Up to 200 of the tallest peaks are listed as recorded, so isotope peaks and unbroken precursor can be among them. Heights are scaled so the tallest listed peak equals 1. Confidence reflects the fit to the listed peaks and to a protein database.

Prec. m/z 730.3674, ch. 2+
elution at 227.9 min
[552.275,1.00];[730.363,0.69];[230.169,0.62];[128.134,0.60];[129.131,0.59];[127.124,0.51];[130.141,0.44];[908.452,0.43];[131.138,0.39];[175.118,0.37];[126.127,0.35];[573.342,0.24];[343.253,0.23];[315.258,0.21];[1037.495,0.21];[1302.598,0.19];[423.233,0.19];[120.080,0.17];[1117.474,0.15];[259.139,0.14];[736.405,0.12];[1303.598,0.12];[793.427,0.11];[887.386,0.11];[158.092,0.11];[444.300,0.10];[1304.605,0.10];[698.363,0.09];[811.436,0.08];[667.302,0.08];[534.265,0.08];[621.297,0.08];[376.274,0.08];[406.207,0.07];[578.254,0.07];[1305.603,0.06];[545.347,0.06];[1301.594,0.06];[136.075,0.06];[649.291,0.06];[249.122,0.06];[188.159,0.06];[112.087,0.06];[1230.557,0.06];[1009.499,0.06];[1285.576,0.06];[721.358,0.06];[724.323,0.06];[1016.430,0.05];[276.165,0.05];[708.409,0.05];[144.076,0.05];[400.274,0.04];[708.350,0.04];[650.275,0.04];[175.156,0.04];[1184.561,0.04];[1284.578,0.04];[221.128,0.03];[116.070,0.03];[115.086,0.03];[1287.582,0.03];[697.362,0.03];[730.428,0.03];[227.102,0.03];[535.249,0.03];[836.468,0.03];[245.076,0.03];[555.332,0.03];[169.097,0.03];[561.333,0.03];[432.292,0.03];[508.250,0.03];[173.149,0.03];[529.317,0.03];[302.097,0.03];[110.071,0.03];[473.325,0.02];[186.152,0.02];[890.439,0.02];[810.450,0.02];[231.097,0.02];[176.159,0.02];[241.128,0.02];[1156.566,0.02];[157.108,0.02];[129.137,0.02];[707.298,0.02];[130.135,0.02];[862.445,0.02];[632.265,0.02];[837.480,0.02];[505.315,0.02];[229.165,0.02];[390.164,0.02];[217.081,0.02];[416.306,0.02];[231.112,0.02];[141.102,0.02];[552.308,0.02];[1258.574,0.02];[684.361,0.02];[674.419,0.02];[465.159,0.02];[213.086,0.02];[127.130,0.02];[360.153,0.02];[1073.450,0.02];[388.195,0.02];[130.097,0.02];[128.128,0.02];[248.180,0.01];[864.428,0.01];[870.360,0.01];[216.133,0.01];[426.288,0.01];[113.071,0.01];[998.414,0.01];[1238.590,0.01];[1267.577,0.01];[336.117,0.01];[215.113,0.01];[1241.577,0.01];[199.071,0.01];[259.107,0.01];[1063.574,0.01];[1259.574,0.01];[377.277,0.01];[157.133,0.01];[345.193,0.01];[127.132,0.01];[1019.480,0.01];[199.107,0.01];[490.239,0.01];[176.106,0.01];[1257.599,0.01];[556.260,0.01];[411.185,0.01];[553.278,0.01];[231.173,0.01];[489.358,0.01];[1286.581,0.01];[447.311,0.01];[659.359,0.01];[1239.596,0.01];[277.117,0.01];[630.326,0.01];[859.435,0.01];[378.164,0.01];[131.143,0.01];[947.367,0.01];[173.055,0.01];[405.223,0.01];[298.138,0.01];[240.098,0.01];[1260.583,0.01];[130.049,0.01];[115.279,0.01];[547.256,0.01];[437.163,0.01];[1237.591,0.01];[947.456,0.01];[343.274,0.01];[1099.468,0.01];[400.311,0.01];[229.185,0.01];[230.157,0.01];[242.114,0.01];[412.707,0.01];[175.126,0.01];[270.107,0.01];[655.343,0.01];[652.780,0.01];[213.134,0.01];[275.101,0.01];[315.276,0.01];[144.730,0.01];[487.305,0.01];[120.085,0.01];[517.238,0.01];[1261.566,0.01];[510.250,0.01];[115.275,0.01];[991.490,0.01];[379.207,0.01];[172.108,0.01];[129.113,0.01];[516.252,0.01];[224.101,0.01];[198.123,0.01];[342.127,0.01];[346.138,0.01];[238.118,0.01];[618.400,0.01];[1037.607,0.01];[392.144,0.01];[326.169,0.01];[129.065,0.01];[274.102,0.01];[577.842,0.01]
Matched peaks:
175.118  y1+
276.165  y2+
423.233  y3+
552.275  y4+
667.302  y5+
724.323  y6+
887.386  y7+
1016.430  y8+
1117.474  y9+
343.253  b1+
444.300  b2+
573.342  b3+
736.405  b4+
793.427  b5+
908.452  b6+
1037.495  b7+
1184.561  b8+
157.108  y1-H2O+
158.092  y1-NH3+
259.139  y2-NH3+
405.223  y3-H2O+
406.207  y3-NH3+
534.265  y4-H2O+
535.249  y4-NH3+
649.291  y5-H2O+
650.275  y5-NH3+
707.298  y6-NH3+
870.360  y7-NH3+
998.414  y8-H2O+
1099.468  y9-H2O+
426.288  b2-H2O+
555.332  b3-H2O+
890.439  b6-H2O+
1019.480  b7-H2O+
315.258  a1+
416.306  a2+
545.347  a3+
708.409  a4+
1009.499  a7+
1156.566  a8+
721.358  parent-H2O++
730.363  parent++
173.055  int. GD
213.086  int. TE-H2O
217.081  int. DE-CO
221.128  int. FT-CO
231.097  int. TE
231.112  int. FT-H2O
245.076  int. DE
249.122  int. FT
259.107  int. EF-H2O
277.117  int. EF
302.097  int. GDE
336.117  int. YGD
360.153  int. EFT-H2O
378.164  int. EFT
392.144  int. DEF
465.159  int. EYGD
112.087  Imm-R-NH3
120.080  Imm-F
129.113  Imm-R
136.075  Imm-Y
230.169  tag ion
126.127  tag reporter
127.124  tag reporter
127.130  tag reporter
127.132  tag reporter
128.128  tag reporter
128.134  tag reporter
129.131  tag reporter
129.137  tag reporter
130.135  tag reporter
130.141  tag reporter
131.138  tag reporter
131.143  tag reporter
231.173  tag ion 13C
553.278  y4+ 13C
Leading candidate: (tmt)-LTEYGDEFTR
Chance of being right: 99%
Not ruled out: nothing close
Elemental formula: C62[13C]4H99N14[15N]O22
Matched intensity: 78%
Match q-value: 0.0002
Protein: Nucleoside diphosphate kinase (CHLRE_12g558700v5, A8JGW5)
Position in protein: 75-84
Measured neutral mass: 1458.720 Da
Residues the ladder does not order: none

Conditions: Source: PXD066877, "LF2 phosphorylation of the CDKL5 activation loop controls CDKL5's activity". Species sampled: Chlamydomonas reinhardtii. Experimental condition: method: TMT 6-plex, Q Exactive Plus. Proteins were cut into peptides with trypsin. Fragmentation: HCD.